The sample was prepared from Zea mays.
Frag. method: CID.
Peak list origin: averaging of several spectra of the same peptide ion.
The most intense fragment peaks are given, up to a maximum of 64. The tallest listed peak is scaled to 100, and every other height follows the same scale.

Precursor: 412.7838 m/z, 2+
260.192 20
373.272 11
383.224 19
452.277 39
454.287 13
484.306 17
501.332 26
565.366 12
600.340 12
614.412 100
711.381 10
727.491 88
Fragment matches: 260.192 is y2+ +LK; 373.272 is y3+ +L; 501.332 is y4+ +Q; 614.412 is y5+ +L; 727.491 is y6+ +L; 452.277 is b4+; 565.366 is b5+ +L; 484.306 is y4-NH3+
Interpretation: PLLQLLK [almost certain]
PTMs: none | Calculated monoisotopic mass: 823.5531 Da | Residues the ladder does not order: L6-K7